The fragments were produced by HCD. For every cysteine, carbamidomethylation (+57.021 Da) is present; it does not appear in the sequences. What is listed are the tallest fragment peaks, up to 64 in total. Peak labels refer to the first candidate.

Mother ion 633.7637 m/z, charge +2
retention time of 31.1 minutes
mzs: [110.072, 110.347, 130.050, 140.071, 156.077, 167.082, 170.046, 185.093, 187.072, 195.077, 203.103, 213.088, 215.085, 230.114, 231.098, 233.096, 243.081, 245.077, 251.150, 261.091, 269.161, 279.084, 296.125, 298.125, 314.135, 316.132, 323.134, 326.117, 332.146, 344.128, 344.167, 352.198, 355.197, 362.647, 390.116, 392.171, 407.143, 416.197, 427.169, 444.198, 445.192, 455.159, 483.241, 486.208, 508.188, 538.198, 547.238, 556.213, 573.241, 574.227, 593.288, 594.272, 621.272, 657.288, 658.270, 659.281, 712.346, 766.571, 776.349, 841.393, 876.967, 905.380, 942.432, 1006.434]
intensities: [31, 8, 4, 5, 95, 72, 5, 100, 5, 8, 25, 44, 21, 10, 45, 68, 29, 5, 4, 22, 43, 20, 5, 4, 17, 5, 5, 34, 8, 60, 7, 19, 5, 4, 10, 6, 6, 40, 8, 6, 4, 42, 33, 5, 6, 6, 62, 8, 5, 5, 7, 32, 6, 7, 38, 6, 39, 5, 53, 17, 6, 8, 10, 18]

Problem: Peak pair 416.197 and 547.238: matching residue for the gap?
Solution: A gap of 131.041 fits methionine (M), residue mass 131.040.

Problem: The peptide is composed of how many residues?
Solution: 10 residues.

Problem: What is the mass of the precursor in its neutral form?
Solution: 1265.513 Da, which is the difference m/z − 1.00728 multiplied by 2.

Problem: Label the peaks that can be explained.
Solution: 156.08 = y1, 269.16 = y2, 416.20 = y3, 547.24 = y4, 776.35 = y6, 905.38 = y7, 1006.43 = y8, 261.09 = b2, 251.15 = y2-H2O, 352.20 = y3-CH4SO, 483.24 = y4-CH4SO, 658.27 = y5-NH3, 712.35 = y6-CH4SO, 841.39 = y7-CH4SO, 942.43 = y8-CH4SO, 243.08 = b2-H2O, 344.13 = b3-H2O, 233.10 = a2, 203.10 = internal-TE-CO, 213.09 = internal-TE-H2O, 230.11 = internal-TQ, 231.10 = internal-TE, 279.08 = internal-MM[Oxidation], 314.14 = internal-TET-H2O, 332.15 = internal-TET, 407.14 = internal-QMM[Oxidation], 508.19 = internal-TQMM[Oxidation], 110.07 = H immonium

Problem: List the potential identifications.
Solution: EMTETQMM[Oxidation]IH (fairly high, 95%)

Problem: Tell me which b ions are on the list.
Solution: b2.

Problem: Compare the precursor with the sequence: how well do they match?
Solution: m/z (calc) = 633.7618; error = +3.0 ppm.

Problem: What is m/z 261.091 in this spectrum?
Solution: You are looking at b2 at m/z 261.091, which corresponds to the first 2 residues (EM), charge 1+.